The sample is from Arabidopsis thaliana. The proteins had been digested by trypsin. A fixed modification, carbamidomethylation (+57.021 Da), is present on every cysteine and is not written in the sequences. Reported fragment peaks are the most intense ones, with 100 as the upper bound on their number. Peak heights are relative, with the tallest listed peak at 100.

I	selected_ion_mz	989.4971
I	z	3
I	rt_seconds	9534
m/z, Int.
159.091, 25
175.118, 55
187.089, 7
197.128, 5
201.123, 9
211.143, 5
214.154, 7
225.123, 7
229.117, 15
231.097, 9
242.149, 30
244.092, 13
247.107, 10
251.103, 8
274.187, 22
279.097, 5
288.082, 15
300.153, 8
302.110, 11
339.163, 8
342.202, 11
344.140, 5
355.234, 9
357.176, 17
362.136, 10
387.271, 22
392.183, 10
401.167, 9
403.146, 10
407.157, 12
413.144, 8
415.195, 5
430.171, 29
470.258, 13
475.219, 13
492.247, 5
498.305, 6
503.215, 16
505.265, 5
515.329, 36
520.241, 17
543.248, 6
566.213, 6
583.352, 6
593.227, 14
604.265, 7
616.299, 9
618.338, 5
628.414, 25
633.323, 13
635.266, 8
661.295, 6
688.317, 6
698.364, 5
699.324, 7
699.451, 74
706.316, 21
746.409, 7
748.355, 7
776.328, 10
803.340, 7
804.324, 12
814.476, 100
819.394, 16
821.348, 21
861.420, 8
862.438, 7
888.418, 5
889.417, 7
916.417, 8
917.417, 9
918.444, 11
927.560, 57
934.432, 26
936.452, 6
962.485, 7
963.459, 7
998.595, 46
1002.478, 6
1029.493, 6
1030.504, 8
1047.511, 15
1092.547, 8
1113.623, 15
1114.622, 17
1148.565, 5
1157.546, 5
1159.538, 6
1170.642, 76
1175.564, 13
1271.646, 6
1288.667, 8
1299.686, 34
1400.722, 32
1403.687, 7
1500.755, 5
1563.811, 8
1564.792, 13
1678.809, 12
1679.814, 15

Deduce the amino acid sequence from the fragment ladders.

Taking the precursor at m/z 989.4971 with its charge of 3+, we get a neutral mass of 2965.469 Da.

y-ion series, C-terminus onward, starting at 19.018 (water plus a proton):
y1 175.118: +156.100 = R
y2 274.187: +99.069 = V
y3 387.271: +113.084 = L/I
y4 515.329: +128.058 = Q
y5 628.414: +113.085 = L/I
y6 699.451: +71.037 = A
y7 814.476: +115.025 = D
y8 927.560: +113.084 = L/I
y9 998.595: +71.035 = A
y10 1113.623: +115.028 = D
y11 1170.642: +57.019 = G
y12 1299.686: +129.044 = E
y13 1400.722: +101.036 = T
y15 1678.809: +278.087 = a gap (could be D + Y, or M + M(+15.99), in either order)
MH+ minus the last y ion: 1287.67 = unidentified residues

b series, N-terminal end first, starting from the mass of a proton (1.007):
b2 302.110: +301.103 = a gap (could be D + W, in either order)
b3 430.171: +128.061 = Q
b4 593.227: +163.056 = Y
b5 706.316: +113.089 = L/I
b6 821.348: +115.032 = D
b7 934.432: +113.084 = L/I
b8 1047.511: +113.079 = L/I
b9 1175.564: +128.053 = Q
b10 1288.667: +113.103 = L/I
b11 1403.687: +115.020 = D

Given the precursor mass, the b ion at 1403.687 and the y ion at 1400.722 break bonds that are 163.08 apart: Y

So far the sequence reads [301.103 Da]QYLDLLQLDYTEGDALDALQLVR, with masses in place of the unread parts. L = Leu or Ile.

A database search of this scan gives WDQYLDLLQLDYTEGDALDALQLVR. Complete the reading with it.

WD accounts for the 301.103 gap (calc. 301.106).
Calculated mass 2965.471 Da; observed 2965.469 Da.

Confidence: 0.99
Interpreted peaks: imm W at 159.091 | y1 at 175.118 | internal LD-CO at 201.123 | internal LQ-CO at 214.154 | internal LD at 229.117 | internal TE at 231.097 | internal LQ at 242.149 | internal DQ at 244.092 | internal DY-CO at 251.103 | y2 at 274.187 | internal DY at 279.097 | internal DAL at 300.153 | b2 at 302.110 | internal LDL at 342.202 | internal LLQ at 355.234 | internal QLD at 357.176 | y3 at 387.271 | internal YLD at 392.183 | internal TEGD at 403.146 | internal DQY at 407.157 | b3-NH3 at 413.144 | b3 at 430.171 | internal DLLQ at 470.258 | y4-NH3 at 498.305 | internal YLDL at 505.265 | y4 at 515.329 | internal DQYL at 520.241 | b4 at 593.227 | y5 at 628.414 | b5-H2O at 688.317 | y6 at 699.451 | b5 at 706.316 | b6-H2O at 803.340 | b6-NH3 at 804.324 | y7 at 814.476 | b6 at 821.348 | b7-H2O at 916.417 | b7-NH3 at 917.417 | y8 at 927.560 | b7 at 934.432 | y9 at 998.595 | b8-H2O at 1029.493 | b8 at 1047.511 | y10 at 1113.623 | y10 13C at 1114.622 | b9-H2O at 1157.546 | y11 at 1170.642 | b9 at 1175.564 | b10-NH3 at 1271.646 | b10 at 1288.667 | y12 at 1299.686 | y13 at 1400.722 | b11 at 1403.687 | y14 at 1563.811 | y15 at 1678.809 | y15 13C at 1679.814